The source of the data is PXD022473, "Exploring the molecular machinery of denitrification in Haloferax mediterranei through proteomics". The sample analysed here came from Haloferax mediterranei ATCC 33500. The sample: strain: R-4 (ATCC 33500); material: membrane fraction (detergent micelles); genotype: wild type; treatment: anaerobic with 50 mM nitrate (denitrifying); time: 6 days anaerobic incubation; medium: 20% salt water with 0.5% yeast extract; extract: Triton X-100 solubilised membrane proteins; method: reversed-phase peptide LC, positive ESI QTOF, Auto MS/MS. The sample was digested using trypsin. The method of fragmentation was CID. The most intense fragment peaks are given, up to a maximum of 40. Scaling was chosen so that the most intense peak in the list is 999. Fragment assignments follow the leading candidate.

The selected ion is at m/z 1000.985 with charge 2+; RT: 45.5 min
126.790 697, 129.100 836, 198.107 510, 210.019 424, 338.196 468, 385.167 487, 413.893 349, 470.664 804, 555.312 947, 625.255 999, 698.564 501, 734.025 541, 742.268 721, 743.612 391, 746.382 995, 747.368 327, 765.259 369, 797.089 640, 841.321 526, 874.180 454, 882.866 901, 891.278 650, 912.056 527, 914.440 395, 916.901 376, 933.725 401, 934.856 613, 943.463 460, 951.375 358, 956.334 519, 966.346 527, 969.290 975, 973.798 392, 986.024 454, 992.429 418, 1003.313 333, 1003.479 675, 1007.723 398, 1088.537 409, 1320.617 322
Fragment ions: 746.382 y7 | 1088.537 y10 | 555.312 b6 | 914.440 y9-H2O | 129.100 a2
Candidate: VGLEGVENDRADELSGGQR [60%]
Observed mass: 1999.955 Da